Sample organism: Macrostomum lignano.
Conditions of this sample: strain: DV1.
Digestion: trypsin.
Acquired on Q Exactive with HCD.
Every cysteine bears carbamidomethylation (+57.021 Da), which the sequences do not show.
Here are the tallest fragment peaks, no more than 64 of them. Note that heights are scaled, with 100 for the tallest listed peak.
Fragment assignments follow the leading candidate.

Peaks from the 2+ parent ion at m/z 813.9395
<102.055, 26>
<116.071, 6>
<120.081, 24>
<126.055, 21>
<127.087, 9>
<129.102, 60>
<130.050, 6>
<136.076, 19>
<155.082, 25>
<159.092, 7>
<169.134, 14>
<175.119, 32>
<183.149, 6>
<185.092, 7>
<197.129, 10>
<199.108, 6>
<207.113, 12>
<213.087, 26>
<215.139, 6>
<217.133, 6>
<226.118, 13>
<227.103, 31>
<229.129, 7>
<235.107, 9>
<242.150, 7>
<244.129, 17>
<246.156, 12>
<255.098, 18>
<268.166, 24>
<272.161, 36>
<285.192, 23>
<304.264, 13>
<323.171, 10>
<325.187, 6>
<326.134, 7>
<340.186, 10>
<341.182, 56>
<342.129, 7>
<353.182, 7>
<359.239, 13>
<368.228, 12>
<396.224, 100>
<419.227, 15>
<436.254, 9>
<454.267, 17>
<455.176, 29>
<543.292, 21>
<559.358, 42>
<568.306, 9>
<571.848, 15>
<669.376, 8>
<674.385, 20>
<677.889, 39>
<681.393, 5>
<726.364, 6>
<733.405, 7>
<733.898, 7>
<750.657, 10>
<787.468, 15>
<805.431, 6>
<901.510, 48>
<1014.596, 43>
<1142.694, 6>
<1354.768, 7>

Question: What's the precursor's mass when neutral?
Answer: 1625.864 Da; that is (m/z − 1.00728) times 2.

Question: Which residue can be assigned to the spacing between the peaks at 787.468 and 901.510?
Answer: A gap of 114.042 fits asparagine (N), residue mass 114.043.

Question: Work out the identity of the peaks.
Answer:
* 175.12 = y1 +R
* 246.16 = y2 +A
* 359.24 = y3 +I
* 559.36 = y5 +SI
* 674.39 = y6 +D
* 787.47 = y7 +I
* 901.51 = y8 +N
* 1014.60 = y9 +L
* 1142.69 = y10 +K
* 571.85 = y10++
* 1354.77 = y12 +PD
* 677.89 = y12++
* 726.36 = b6
* 229.13 = y2-NH3
* 669.38 = y12-NH3++
* 733.41 = y13-H2O++
* 733.90 = y13-NH3++
* 255.10 = b2-H2O
* 116.07 = a1
* 805.43 = p-NH3++
* 341.18 = internal-PDK
* 342.13 = internal-EPD
* 454.27 = internal-PDKL
* 568.31 = internal-PDKLN
* 681.39 = internal-PDKLNI
* 102.06 = imm. E

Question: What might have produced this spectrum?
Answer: {"(+42.01)-TEPDKLNIDSIIAR": "99%"}

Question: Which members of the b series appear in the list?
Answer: b6.

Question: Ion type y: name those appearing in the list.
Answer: y1, y2, y3, y5, y6, y7, y8, y9, y10 and y12.

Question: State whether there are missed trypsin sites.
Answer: The chain stayed uncut after K5, which makes 1.

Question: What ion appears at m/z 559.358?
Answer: That's y5 at m/z 559.358, in other words the last 5 residues (SIIAR), charge 1+.